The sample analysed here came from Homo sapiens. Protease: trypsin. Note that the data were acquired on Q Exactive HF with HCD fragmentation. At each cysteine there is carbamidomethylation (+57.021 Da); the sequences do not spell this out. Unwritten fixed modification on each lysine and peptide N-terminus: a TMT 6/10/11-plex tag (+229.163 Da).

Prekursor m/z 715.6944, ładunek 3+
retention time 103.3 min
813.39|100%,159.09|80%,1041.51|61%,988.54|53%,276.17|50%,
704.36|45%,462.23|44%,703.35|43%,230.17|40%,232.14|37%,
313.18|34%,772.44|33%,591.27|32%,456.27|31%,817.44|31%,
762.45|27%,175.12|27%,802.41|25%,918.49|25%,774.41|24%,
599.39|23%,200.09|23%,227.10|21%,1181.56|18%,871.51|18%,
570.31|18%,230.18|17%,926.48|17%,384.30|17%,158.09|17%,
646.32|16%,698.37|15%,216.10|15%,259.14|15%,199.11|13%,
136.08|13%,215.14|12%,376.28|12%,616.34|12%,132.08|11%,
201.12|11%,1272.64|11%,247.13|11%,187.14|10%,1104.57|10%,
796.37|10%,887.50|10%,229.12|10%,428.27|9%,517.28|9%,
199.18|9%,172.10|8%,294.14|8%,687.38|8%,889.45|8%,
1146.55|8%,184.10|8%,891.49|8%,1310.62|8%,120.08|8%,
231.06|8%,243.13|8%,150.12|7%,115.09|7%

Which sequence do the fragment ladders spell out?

The precursor has m/z 715.6944 and charge 3+, which gives a neutral mass of 2144.061 Da.

y-ion series, C-terminus onward, starting at 19.018 (water plus a proton):
y1 175.12: +156.10 = R
y2 276.17: +101.05 = T
y ion 462.23: +186.06 = a gap that fits W, or A + D, or E + G (order open)
y ion 591.27: +129.04 = E
y ion 704.36: +113.09 = L/I
y ion 817.44: +113.08 = L/I
y ion 918.49: +101.05 = T
y ion 1104.57: +186.08 = W
The last y ion falls 1040.50 short of MH+, which corresponds to an unread stretch

b ladder as read from the N-terminus, with a proton (1.007) as the base:
b2 456.27: +455.26 = a gap that fits E + P, after taking off the terminal +229.16 (order open)
b3 570.31: +114.04 = N
b4 698.37: +128.06 = Q
b5 813.39: +115.02 = D
b6 926.48: +113.09 = L/I
b7 1041.51: +115.03 = D

These steps get as far as [455.26 Da]NQDLDWTLLE[186.06 Da]TR, leaving the gaps open. L = Leu or Ile.

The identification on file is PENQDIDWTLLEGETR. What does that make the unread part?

455.26 Da is [TMT6plex]-PE, whose residues add up to 455.258.
186.06 Da is GE, whose residues add up to 186.064.
Whole peptide: calculated 2144.059 Da, measured 2144.061.

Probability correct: 0.99
Assignments: b5 at 813.39; immonium W at 159.09; b7 at 1041.51; y2 at 276.17; y6 at 704.36; y4 at 462.23; cleaved tag at 230.17; y5 at 591.27; b2 at 456.27; y7 at 817.44; y1 at 175.12; y8 at 918.49; b3 at 570.31; b6 at 926.48; y1-NH3 at 158.09; b4 at 698.37; y2-NH3 at 259.14; internal-TL at 215.14; internal-DI-CO at 201.12; internal-TL-CO at 187.14; y9 at 1104.57; b5-NH3 at 796.37; internal-DI at 229.12; a2 at 428.27; b9-H2O at 1310.62; internal-LE at 243.13